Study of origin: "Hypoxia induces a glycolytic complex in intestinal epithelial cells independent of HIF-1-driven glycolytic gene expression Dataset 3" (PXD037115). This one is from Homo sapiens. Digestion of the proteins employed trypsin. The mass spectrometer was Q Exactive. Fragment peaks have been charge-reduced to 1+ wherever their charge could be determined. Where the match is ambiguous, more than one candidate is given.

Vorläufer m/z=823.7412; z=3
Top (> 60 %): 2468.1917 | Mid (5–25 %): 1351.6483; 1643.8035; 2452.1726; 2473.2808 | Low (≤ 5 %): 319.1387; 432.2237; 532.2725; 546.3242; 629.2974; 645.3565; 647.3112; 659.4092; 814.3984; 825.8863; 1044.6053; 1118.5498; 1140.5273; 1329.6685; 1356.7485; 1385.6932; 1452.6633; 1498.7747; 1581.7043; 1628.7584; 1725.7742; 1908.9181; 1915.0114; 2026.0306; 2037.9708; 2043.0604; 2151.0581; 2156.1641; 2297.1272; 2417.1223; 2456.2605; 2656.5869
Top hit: NGFIQSLKDDPSVS(ph)KEILAEAK (prob. 30%); else NGFIQSLKDDPS(ph)VSKEILAEAK (prob. 20%)
Identified fragments for the leading candidate: y18 2037.9708, y19 2151.0581, b3 319.1387, b4 432.2237, b6 647.3112, b10 1118.5498, b6-H2O 629.2974